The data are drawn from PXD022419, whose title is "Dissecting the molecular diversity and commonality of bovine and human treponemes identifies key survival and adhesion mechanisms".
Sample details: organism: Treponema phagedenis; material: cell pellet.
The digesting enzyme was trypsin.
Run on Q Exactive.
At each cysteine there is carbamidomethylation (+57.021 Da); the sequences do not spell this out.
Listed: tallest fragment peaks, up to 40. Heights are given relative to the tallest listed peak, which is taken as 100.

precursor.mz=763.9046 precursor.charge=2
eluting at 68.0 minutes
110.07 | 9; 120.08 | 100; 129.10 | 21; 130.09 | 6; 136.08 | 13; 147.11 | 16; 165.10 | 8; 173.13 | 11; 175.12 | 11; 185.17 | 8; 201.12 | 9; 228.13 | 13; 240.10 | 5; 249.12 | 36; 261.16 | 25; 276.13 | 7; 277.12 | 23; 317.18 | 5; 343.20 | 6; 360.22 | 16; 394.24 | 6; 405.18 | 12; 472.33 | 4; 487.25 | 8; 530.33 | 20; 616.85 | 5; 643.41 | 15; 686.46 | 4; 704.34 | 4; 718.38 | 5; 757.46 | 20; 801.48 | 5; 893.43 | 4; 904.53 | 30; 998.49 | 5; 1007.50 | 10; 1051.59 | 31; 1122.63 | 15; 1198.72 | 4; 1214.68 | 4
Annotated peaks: {"120.08": "immonium F", "129.10": "y1-H2O", "130.09": "y1-NH3", "147.11": "y1", "228.13": "internal NL", "249.12": "a2", "261.16": "y2", "277.12": "b2", "343.20": "y3-NH3", "360.22": "y3", "405.18": "b3", "530.33": "y5", "643.41": "y6", "757.46": "y7", "904.53": "y8", "1051.59": "y9", "1122.63": "y10"}
Best hit: FEQAFFNLGLVNK
Probability correct: 0.99
Modified residues: none | Elemental formula: C73H107N17O19 | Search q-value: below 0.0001 | Precursor neutral mass: 1525.795 Da | Order not shown by the fragments: F1-E2, G9-L10